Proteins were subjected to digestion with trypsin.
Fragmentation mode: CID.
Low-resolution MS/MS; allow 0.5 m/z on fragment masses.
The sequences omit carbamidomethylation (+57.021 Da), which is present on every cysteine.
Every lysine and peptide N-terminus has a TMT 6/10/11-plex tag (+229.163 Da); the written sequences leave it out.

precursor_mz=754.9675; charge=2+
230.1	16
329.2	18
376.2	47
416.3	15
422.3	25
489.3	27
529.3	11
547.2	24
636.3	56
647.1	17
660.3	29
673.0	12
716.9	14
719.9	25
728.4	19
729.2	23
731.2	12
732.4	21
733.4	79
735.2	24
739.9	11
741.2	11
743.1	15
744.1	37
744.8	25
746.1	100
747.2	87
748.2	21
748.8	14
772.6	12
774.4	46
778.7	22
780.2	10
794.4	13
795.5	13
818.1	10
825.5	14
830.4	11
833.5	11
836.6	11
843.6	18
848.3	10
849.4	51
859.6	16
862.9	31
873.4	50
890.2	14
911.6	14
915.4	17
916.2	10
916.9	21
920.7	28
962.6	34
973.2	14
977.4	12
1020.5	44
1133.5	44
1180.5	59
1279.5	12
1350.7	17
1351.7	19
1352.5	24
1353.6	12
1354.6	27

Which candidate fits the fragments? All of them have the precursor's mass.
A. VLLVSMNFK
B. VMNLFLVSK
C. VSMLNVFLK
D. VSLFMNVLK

Option C, VSMLNVFLK. How many b and y ions does each candidate match? 5 for A, 4 for B, 15 for C and 10 for D.

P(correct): 99%
Explained peaks:
| m/z | ion |
|---|---|
| 329.2 | b1 |
| 376.2 | y1 |
| 416.3 | b2 |
| 489.3 | y2 |
| 529.3 | b3-H2O |
| 547.2 | b3 |
| 636.3 | y3 |
| 660.3 | b4 |
| 746.1 | precursor-H2O^2+ |
| 774.4 | b5 |
| 849.4 | y5 |
| 873.4 | b6 |
| 962.6 | y6 |
| 1020.5 | b7 |
| 1133.5 | b8 |
| 1180.5 | y8 |